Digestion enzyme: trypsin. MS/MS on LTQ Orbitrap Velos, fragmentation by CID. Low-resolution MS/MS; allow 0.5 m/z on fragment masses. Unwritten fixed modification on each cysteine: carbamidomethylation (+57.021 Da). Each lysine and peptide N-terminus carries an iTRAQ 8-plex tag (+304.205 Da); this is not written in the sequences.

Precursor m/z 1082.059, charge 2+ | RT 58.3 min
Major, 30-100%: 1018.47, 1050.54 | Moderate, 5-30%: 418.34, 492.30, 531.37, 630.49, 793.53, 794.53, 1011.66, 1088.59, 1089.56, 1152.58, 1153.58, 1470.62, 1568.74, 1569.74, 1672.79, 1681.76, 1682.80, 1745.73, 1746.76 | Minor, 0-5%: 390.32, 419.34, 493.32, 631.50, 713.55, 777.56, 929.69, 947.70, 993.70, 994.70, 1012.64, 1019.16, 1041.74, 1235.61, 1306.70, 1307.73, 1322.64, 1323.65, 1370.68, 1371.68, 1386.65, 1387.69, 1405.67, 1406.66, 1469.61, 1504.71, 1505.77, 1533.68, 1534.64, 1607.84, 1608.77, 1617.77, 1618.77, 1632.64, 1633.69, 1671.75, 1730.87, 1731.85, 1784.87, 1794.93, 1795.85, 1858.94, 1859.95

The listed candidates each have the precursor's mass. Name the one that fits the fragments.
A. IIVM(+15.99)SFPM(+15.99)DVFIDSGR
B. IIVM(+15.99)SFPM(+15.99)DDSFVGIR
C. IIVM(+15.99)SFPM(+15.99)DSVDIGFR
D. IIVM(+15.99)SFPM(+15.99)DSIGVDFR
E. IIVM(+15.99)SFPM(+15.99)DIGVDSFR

IIVM(+15.99)SFPM(+15.99)DSVDIGFR (C).

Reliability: almost certain, 99%
Peak labels:
  492.30 y4
  793.53 y7
  1152.58 y10
  1386.65 y12
  1533.68 y13
  418.34 b1
  531.37 b2
  630.49 b3
  777.56 b4
  1011.66 b6
  1370.68 b9
  1671.75 b12
  1784.87 b13
  993.70 b6-H2O
  390.32 a1
  419.34 b1 isotope
  493.32 y4 isotope
  631.50 b3 isotope
  794.53 y7 isotope
  994.70 b6-H2O isotope
  1012.64 b6 isotope
  1153.58 y10 isotope
  1371.68 b9 isotope
  1534.64 y13 isotope
  1672.79 b12 isotope